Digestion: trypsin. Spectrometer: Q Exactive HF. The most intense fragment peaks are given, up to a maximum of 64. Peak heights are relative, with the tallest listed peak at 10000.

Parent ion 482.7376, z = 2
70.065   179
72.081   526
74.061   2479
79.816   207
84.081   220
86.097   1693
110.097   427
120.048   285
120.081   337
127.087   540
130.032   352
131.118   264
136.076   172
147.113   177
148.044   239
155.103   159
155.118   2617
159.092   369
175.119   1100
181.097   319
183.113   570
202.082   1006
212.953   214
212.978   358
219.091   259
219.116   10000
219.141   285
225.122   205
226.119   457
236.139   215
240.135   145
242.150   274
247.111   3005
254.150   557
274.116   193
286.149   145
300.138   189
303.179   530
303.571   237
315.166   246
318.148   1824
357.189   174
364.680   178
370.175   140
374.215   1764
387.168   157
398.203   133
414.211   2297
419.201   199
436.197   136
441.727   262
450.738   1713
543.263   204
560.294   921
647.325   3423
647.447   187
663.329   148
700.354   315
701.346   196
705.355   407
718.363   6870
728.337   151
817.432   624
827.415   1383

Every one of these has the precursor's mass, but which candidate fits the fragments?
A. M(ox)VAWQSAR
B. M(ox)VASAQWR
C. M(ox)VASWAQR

Best fit: C

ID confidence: 99%
Fragment assignments: imm V (72.081), a1 (120.048), imm W (159.092), y1 (175.119), b2-64 (183.113), a2 (219.116), b2 (247.111), b3-64 (254.150), y2-17 (286.149), b3-18 (300.138), y2 (303.179), b3 (318.148), y3-17 (357.189), y3 (374.215), b4-18 (387.168), precursor-64(2+) (450.738), y4-17 (543.263), y4 (560.294), y5 (647.325), y6-18 (700.354), y6 (718.363), y7 (817.432)